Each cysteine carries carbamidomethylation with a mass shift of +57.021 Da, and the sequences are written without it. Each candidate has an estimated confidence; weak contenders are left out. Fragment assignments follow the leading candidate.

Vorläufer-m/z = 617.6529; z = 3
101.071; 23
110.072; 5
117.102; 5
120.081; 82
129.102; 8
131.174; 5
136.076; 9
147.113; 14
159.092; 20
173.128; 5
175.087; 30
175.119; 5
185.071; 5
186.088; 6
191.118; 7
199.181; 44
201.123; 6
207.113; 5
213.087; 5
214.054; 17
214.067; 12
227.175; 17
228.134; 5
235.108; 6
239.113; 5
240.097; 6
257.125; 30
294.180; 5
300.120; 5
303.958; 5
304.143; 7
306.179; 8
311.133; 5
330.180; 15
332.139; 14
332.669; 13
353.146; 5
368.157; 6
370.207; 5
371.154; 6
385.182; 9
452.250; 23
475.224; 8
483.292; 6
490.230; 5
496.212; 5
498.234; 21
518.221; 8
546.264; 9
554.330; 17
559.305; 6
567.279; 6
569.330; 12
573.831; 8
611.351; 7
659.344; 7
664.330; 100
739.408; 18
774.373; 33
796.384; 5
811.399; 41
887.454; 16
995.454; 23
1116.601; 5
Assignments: y1 147.113, b2 227.175, b4 483.292, b5 554.330, b6 611.351, b7 739.408, y1-H2O 129.102, y8-H2O 995.454, y8-H2O 2+ 498.234, a2 199.181, int QAG 257.125, int PDS 300.120, int IQQ 370.207, int PDSA 371.154, int QQAG 385.182, Imm-Q 101.071, Imm-F 120.081, Imm-Y 136.076, Imm-W 159.092
Likeliest peptide: IIQQAGQVWFPDSAYK (fairly high, 90%)
Chemical formula: C87H127N21O24 | Calculated mass: 1849.9363 Da | Error: +0.3 ppm | Matched intensity: 41% | Bonds covered: 6 of 15 | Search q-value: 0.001 | From protein: Acetyl-CoA carboxylase 2 (Acacb, E9Q4Z2) | Organism: Mus musculus

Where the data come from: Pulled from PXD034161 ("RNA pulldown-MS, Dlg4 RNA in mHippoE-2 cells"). Taxonomy: Mus musculus. Conditions of this sample: strain: mHippoE-2; material: hippocampal cell line lysate; extract: RNA pulldown, streptavidin-agarose, biotin elution. Digested with trypsin. Instrument for these spectra: Q Exactive HF.